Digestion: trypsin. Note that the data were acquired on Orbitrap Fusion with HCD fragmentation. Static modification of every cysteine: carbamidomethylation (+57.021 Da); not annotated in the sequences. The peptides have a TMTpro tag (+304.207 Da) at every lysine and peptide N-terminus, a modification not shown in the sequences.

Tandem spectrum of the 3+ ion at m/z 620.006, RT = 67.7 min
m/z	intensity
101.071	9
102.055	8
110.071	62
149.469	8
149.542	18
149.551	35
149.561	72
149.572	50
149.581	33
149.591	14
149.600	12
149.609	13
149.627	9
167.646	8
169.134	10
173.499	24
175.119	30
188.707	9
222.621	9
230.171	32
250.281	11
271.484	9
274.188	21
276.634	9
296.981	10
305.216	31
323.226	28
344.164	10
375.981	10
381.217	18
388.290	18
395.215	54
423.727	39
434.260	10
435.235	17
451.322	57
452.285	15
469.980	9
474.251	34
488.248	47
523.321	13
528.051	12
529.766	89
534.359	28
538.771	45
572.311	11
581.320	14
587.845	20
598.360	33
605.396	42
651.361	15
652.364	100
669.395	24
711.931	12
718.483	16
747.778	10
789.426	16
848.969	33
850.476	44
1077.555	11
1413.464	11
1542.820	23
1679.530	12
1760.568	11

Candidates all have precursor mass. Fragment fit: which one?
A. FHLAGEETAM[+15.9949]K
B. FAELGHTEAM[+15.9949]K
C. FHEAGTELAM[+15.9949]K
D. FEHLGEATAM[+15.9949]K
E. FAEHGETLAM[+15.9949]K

Option: E; peptide: FAEHGETLAM[+15.9949]K. Looking at matched b and y ions, we get 4 for A, 6 for B, 9 for C, 5 for D and 11 for E.

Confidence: 99%
What each peak is: {"102.055": "imm. E", "110.071": "imm. H", "305.216": "intact tag", "395.215": "b4(2+)", "423.727": "b5(2+)", "451.322": "y1", "452.285": "b1", "488.248": "b6(2+)", "523.321": "b2", "529.766": "b7-H2O(2+)", "534.359": "y2-CH4SO", "538.771": "b7(2+)", "598.360": "y2", "605.396": "y3-CH4SO", "652.364": "b3", "669.395": "y3", "718.483": "y4-CH4SO", "789.426": "b4"}